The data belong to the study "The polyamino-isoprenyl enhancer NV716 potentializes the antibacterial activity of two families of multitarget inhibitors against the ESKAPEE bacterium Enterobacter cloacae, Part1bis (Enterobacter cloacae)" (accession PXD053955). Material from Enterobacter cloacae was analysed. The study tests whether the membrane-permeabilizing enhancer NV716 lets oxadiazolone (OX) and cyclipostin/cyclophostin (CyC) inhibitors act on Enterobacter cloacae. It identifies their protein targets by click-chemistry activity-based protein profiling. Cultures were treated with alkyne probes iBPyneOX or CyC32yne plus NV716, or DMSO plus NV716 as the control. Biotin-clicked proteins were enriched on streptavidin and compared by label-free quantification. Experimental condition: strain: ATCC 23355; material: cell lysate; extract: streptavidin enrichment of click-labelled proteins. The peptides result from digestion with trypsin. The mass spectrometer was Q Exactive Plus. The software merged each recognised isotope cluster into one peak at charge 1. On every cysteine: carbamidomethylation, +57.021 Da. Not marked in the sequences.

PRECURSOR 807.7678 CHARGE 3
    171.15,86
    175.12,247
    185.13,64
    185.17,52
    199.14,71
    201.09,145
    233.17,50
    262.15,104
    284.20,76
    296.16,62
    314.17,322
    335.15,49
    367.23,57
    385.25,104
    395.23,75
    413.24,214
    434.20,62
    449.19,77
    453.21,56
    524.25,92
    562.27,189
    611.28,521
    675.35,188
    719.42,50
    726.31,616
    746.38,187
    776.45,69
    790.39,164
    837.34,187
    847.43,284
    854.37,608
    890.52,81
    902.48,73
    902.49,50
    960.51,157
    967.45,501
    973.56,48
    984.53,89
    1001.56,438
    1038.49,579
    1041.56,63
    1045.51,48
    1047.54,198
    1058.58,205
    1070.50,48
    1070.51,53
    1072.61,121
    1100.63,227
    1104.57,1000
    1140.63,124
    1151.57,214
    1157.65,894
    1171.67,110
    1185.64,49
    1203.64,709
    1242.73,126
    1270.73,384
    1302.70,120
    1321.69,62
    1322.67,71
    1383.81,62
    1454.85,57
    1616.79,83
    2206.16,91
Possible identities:
1) VVLVHGNGPQVGLLALQN(+0.98)SAYDR, very high, 99%
Modified residues: deamidation on N18; Formula: C107H173N31O33; Calculated mass: 2420.2812 Da; Share of listed intensity explained: 53%; Bond coverage: 15 of 22; Protein: Carbamate kinase (arcC, A0A7H8U9L9); Protein positions: 48-70; Measured neutral mass: 2420.282 Da; Stretches of unproven order: L3-N7, P9-Q10, Y21-D22
Peak identities: 1157.65 b12, 726.31 y6, 854.37 y7, 1038.49 y9, 611.28 y5, 967.45 y8, 1001.56 b10, 1270.73 b13, 175.12 y1, 1100.63 b11, 1151.57 y10, 837.34 y7-NH3, 1242.73 a13, 1140.63 b12-NH3, 524.25 y4, 984.53 b10-NH3, 171.15 a2, 284.20 GLL internal, 199.14 b2, 776.45 b8, 185.13 LA internal, 1321.69 y12, 1383.81 b14, 1454.85 b15, 453.21 y3, 719.42 b7, 973.56 a10